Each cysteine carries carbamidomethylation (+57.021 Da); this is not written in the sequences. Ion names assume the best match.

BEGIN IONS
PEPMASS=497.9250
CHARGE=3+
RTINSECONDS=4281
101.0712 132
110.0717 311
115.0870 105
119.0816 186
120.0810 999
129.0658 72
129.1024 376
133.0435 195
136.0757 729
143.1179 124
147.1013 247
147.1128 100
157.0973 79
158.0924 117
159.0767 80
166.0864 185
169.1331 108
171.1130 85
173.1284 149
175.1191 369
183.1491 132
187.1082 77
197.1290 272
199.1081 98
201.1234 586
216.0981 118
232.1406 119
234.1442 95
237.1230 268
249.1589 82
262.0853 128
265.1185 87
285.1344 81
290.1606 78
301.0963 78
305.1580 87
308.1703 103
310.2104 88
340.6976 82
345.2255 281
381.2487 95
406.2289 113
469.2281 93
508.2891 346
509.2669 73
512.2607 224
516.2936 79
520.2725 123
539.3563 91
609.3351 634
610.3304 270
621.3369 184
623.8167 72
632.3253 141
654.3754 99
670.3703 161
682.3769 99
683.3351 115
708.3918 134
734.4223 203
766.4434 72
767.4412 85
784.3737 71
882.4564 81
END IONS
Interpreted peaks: y1 +K at 147.1128, y2 +S at 234.1442, y4 +TA at 406.2289, y5 +N at 520.2725, y6 +Y at 683.3351, y7 +T at 784.3737, b2 +GI at 171.1130, b3 +H at 308.1703, b5 +FG at 512.2607, b6(2+) +P at 305.1580, y1-H2O at 129.1024, b3-H2O at 290.1606, a2 at 143.1179, immonium H at 110.0717, immonium F at 120.0810, immonium Y at 136.0757
Putative IDs:
1. GIHFGPVTYNTASK: 0.99
Elemental formula: C68H102N18O20
Calculated monoisotopic mass: 1490.7518 Da
Error: +0.9 ppm
Source protein: Uncharacterized protein (CHLRE_01g025400v5, A0A2K3E6E5)
Species: Chlamydomonas reinhardtii
Residues whose order the peaks leave open: G1-I2, F4-G5, T11-A12

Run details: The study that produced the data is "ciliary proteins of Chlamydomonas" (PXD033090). Sampled organism(s): Chlamydomonas reinhardtii. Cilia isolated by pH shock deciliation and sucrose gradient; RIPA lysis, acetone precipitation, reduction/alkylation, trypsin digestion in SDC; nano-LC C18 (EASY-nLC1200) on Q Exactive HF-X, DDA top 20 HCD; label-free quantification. Conditions of this sample: strain: 21gr (CC-1690, mt+); genotype: wild type; material: cilia. Digestion enzyme: trypsin. Fragmented by HCD.